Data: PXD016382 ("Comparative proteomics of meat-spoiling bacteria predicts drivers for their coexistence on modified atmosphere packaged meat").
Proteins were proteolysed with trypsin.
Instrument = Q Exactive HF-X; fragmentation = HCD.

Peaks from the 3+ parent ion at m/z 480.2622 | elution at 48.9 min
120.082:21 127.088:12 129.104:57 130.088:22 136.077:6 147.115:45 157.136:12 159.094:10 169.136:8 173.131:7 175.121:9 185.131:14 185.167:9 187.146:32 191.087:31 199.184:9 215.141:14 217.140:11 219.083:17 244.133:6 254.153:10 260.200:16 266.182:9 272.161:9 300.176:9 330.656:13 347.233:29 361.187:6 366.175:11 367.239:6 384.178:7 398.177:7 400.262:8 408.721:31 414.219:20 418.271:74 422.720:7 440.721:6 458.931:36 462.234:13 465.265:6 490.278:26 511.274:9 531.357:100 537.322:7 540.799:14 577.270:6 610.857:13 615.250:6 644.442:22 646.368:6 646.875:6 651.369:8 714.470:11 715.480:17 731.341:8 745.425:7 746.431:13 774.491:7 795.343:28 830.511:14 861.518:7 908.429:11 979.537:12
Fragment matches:
y1 147.115
y2 260.200
y3 347.233
y4 418.271
y5 531.357
y5²⁺ 266.182
y6 644.442
y7 715.480
y8 830.511
y10²⁺ 537.322
y11²⁺ 610.857
b2 219.083
b7 795.343
b7²⁺ 398.177
b8 908.429
y1-H2O 129.104
y1-NH3 130.088
y4-H2O 400.262
b7-CH4SO 731.341
a2 191.087
precursor-CH4SO³⁺ 458.931
internal-AI-CO 157.136
internal-AI 185.131
internal-DK 244.133
Imm-F 120.082
Best candidate: M[Oxidation]AFDKDAIIASLK - 90%
Mods: oxidation on M1; Elemental formula: C64H107N15O20S; Calculated monoisotopic mass: 1437.7538 Da; Bond coverage: 10 of 12; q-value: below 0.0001; Neutral mass: 1437.765 Da; Order not shown by the fragments: M1-A2, D4-K5